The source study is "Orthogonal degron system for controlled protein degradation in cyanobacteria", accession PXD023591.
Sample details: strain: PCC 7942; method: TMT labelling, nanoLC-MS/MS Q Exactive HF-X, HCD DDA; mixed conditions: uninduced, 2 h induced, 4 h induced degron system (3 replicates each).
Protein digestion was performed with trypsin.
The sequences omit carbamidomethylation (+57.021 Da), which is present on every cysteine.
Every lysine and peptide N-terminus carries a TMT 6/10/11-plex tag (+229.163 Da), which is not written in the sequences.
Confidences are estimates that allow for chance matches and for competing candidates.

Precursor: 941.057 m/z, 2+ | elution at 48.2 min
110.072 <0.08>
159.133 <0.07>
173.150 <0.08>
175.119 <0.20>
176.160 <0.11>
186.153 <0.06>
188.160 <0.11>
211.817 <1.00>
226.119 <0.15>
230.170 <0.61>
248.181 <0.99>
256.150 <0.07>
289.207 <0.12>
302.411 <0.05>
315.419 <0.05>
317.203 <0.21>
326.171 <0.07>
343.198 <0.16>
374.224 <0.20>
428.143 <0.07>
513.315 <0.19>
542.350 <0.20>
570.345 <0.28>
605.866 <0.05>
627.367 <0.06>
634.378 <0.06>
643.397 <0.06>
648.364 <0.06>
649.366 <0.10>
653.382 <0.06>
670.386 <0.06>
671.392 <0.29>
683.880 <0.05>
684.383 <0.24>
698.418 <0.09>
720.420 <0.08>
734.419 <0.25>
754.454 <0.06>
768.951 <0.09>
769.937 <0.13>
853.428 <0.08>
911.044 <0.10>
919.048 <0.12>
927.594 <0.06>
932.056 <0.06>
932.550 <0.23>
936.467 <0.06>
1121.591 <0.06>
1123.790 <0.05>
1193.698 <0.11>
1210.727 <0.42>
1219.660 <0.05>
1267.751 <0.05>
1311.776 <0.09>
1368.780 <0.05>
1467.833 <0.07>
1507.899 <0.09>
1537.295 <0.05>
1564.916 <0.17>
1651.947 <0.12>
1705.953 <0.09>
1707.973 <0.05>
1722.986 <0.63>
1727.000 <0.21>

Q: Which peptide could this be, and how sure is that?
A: SGPVTPWGKPALGR
ID confidence: 99%

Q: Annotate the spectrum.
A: y1 175.119; y5 513.315; y7 927.594; y9 1210.727; y9 2+ 605.866; y10 1311.776; y12 1507.899; y12 2+ 754.454; y13 1564.916; b1 317.203; b2 374.224; b4 570.345; b5 671.392; b11 2+ 768.951; y9-NH3 1193.698; b5-H2O 653.382; a1 289.207; a4 542.350; a5 643.397; precursor-H2O 2+ 932.056; precursor-NH3 2+ 932.550; internal PWGK 698.418; whole tag 230.170

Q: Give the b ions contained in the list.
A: b1, b2, b4, b5 and b11.

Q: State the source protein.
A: Large ribosomal subunit protein uL2 (rplB, Q31L10), residues 244 to 257; the same sequence is also encoded elsewhere (other genes: 1).

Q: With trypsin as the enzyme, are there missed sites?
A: Missed sites: 0.